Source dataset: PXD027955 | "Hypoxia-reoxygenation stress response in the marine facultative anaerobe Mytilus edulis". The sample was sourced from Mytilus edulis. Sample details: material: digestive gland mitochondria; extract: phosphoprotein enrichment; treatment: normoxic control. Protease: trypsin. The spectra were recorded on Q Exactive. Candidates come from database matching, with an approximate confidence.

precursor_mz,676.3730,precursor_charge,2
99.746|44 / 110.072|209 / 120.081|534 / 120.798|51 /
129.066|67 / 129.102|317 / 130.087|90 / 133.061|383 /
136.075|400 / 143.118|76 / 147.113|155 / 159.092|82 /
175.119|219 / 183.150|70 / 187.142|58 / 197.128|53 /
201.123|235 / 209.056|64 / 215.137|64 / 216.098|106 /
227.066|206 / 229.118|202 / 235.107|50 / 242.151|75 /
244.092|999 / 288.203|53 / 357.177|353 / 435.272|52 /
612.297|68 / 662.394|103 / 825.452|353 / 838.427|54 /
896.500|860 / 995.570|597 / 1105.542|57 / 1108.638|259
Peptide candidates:
1) DQLVAYNIFLR (99%)
Modified residues: none; Molecular formula: C63H98N16O17; Precursor error: +1.4 ppm; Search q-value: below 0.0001; Protein: G-protein coupled receptors family 1 profile domain-containing protein (MEDL_42501, A0A8S3TL03); Location: 424-434; Taxon: Mytilus edulis; Order not fixed by the main ion series: D1-Q2, N7-I8
Peak annotations: y1 +R 175.119, y2 +L 288.203, y3 +F 435.272, y5 +NI 662.394, y6 +Y 825.452, y7 +A 896.500, y8 +V 995.570, y9 +L 1108.638, b2 +DQ 244.092, b3 +L 357.177, b2-NH3 227.066, a2 216.098, AY internal 235.107, QL internal 242.151, immonium F 120.081, immonium Y 136.075